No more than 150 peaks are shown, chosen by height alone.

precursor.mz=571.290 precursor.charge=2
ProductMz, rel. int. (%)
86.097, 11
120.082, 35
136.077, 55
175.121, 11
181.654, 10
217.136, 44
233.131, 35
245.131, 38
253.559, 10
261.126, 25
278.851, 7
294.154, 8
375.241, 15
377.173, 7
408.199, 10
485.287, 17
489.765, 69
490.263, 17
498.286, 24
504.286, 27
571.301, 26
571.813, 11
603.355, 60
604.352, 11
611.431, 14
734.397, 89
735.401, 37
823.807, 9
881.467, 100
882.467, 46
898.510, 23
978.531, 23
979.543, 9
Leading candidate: YPFMVELSR
Est. probability: 0.99
Alternatives: none
Modified residues: none
Bonds covered: 7 of 8
Residues the ladder does not order: L7-S8
Explained peaks:
175.121  y_1
375.241  y_3
504.286  y_4
603.355  y_5
734.397  y_6
881.467  y_7
978.531  y_8
489.765  y_8^2+
261.126  b_2
408.199  b_3
245.131  y_2-17
233.131  a_2
571.301  prec^2+
86.097  imm(L/I)
120.082  imm(F)
136.077  imm(Y)
490.263  y_8^2+ 13C
735.401  y_6 13C
882.467  y_7 13C

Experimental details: The biological source of the sample is Arabidopsis thaliana. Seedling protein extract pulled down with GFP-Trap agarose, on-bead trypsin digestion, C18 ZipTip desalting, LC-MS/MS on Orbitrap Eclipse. enzyme=trypsin. Data were collected with HCD fragmentation on Orbitrap Eclipse.